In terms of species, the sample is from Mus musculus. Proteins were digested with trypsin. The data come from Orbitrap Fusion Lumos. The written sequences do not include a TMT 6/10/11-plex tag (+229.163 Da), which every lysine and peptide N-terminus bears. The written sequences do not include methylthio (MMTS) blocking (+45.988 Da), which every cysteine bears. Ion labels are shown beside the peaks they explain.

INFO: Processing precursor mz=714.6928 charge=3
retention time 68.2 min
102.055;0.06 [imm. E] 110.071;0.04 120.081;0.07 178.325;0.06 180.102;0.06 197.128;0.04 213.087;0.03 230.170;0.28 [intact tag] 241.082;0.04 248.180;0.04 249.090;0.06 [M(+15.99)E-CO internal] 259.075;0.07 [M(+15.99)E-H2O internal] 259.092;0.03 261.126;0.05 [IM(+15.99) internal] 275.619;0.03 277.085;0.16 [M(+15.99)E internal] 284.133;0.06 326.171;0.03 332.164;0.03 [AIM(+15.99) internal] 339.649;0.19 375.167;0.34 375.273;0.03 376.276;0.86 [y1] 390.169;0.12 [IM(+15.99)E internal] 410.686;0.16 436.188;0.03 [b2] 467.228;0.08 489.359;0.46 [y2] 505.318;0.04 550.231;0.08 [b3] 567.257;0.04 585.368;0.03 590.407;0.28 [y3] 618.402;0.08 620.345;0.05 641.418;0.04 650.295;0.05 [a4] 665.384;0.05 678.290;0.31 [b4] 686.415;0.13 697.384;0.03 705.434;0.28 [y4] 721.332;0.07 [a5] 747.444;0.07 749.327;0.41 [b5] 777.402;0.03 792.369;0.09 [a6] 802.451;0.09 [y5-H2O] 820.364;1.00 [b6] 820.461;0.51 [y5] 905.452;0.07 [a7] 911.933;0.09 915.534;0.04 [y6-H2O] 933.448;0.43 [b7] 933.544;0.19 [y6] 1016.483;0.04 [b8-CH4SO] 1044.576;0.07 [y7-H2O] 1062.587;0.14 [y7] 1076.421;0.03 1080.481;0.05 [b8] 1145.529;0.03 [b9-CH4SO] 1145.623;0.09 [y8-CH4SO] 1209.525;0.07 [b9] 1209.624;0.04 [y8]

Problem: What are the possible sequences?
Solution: CGNQAAIM(+15.99)ELDDTLK (prob. 99%)

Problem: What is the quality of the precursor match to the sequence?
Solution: Since the calculated m/z is 714.6930, the error works out to -0.3 ppm.

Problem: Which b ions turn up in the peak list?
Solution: b2, b3, b4, b5, b6, b7, b8 and b9.

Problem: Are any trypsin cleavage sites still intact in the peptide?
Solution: Count: 0.

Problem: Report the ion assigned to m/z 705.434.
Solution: Identity of m/z 705.434: y4 - the last 4 residues (DTLK), charge 1+.